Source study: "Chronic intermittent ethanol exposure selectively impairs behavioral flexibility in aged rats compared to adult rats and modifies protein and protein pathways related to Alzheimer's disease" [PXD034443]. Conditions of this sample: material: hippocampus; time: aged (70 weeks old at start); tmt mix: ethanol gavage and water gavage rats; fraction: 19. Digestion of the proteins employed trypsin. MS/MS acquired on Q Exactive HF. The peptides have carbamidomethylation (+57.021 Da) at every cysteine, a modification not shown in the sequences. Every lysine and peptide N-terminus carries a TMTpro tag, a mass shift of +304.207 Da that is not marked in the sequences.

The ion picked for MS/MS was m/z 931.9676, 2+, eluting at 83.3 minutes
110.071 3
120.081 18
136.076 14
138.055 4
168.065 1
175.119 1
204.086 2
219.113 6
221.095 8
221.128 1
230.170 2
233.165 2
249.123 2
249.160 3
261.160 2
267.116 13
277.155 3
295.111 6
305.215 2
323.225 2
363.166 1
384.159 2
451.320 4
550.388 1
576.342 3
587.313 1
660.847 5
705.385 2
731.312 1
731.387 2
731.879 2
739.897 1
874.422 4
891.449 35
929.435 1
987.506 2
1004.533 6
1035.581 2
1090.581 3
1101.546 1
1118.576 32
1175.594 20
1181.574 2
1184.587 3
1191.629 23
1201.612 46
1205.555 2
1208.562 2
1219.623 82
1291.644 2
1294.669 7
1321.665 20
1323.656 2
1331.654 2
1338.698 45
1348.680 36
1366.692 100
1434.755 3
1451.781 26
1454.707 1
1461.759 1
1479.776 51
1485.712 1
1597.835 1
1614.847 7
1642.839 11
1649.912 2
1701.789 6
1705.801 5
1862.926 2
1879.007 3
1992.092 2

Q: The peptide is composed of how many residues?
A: The peptide is 13 residues long.

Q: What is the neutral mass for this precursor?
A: 1861.921 Da, calculated as (m/z − 1.00728) × 2.

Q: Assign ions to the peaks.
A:
120.08 → Imm-F
136.08 → Imm-Y
221.10 → y2
221.13 → internal-TF-CO
233.17 → internal-FI-CO
249.12 → internal-TF
249.16 → internal-IY-CO
261.16 → internal-FI
267.12 → internal-YM-CO
277.16 → internal-IY
295.11 → internal-YM
305.22 → whole tag
363.17 → internal-NTF
384.16 → y3
576.34 → b2
705.39 → b3
731.39 → b10-H2O 2+
731.88 → b10-NH3 2+
874.42 → b5-NH3
891.45 → b5
987.51 → b6-NH3
1004.53 → b6
1090.58 → a7
1101.55 → b7-NH3
1118.58 → b7
1191.63 → a8
1201.61 → b8-H2O
1219.62 → b8
1338.70 → a9
1348.68 → b9-H2O
1366.69 → b9
1451.78 → a10
1461.76 → b10-H2O
1479.78 → b10
1614.85 → a11
1642.84 → b11
1862.93 → precursor

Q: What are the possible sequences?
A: RDEADINTFIYMA
Confidence: 99%
Runners-up: nothing close

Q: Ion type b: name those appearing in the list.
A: b2, b3, b5, b6, b7, b8, b9, b10 and b11.

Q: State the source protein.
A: Cullin-5 (Cul5, Q9JJ31), residues 768 to 780.

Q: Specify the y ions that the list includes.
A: y2 and y3.

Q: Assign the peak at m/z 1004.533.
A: The ion b6 accounts for m/z 1004.533: the first 6 residues (RDEADI), charge 1+.